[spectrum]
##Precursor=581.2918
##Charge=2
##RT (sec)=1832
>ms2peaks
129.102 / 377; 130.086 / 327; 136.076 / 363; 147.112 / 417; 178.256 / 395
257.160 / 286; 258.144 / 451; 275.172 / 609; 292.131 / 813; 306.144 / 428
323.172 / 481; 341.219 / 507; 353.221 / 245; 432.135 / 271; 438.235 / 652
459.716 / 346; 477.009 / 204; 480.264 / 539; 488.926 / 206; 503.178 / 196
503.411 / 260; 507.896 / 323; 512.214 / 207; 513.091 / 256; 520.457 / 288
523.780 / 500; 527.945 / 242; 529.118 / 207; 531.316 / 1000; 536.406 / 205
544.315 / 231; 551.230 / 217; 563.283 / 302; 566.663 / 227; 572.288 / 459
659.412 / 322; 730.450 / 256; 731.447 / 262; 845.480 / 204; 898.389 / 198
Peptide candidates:
1. DSNDAKPSTVK 0.99
Matched intensity: 37%
Cleavages seen: 7 of 10
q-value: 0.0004
Residues whose order the peaks leave open: P7-V10
Peak annotations:
m/z 531.32: y5
m/z 480.26: y9(2+)
m/z 523.78: y10(2+)
m/z 572.29: prec-H2O(2+)
m/z 147.11: y1
m/z 129.10: y1-H2O
m/z 130.09: y1-NH3
m/z 659.41: y6
m/z 257.16: y5-H2O(2+)
m/z 432.14: b4
m/z 730.45: y7
m/z 845.48: y8
m/z 898.39: b9-H2O
m/z 503.18: b5

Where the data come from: Conditions of this sample: organism: Saccharomyces cerevisiae. The proteins were cleaved with trypsin. Acquired with HCD fragmentation.